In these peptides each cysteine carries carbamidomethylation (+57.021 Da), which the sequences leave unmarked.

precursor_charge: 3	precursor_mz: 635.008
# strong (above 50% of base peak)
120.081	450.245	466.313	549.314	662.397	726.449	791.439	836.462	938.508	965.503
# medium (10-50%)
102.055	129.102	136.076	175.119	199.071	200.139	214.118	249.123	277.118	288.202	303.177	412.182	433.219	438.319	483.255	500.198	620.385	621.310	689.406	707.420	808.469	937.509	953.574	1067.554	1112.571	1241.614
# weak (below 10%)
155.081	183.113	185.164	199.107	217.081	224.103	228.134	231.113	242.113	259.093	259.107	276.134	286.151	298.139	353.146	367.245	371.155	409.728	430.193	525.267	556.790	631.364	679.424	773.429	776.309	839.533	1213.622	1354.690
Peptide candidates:
#1 RPLVPGSEEFELVFQR, probability 99%
Molecular formula: C87H135N23O25 | Bonds covered: 12 of 15 | From protein: Competence/damage-inducible domain protein (NAMH_0150, B9L7H9) | Residues: 158-173
Assignments: 102.055 (imm(E)) | 120.081 (imm(F)) | 155.081 (internal PG) | 175.119 (y(1)) | 199.071 (internal SE-H2O) | 217.081 (internal SE) | 224.103 (internal PGS-H2O) | 242.113 (internal PGS) | 249.123 (internal EF-CO) | 259.093 (internal EE) | 259.107 (internal EF-H2O) | 276.134 (internal FQ) | 277.118 (internal EF) | 286.151 (y(2)-NH3) | 303.177 (y(2)) | 367.245 (b(3)) | 371.155 (internal PGSE) | 409.728 (b(8)-H2O²⁺) | 433.219 (y(3)-NH3) | 438.319 (a(4)) | 450.245 (y(3)) | 466.313 (b(4)) | 483.255 (b(9)²⁺) | 500.198 (internal PGSEE) | 549.314 (y(4)) | 556.790 (b(10)²⁺) | 620.385 (b(6)) | 621.310 (b(11)²⁺) | 662.397 (y(5)) | 679.424 (a(7)) | 689.406 (b(7)-H2O) | 707.420 (b(7)) | 773.429 (y(6)-H2O) | 791.439 (y(6)) | 808.469 (a(8)) | 836.462 (b(8)) | 937.509 (a(9)) | 938.508 (y(7)) | 965.503 (b(9)) | 1067.554 (y(8)) | 1112.571 (b(10)) | 1213.622 (a(11)) | 1241.614 (b(11)) | 1354.690 (b(12))

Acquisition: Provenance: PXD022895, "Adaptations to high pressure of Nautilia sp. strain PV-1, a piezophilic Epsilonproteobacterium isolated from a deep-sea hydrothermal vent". Derived from Nautilia sp. PV-1. The digestion used trypsin. Instrument: Q Exactive HF.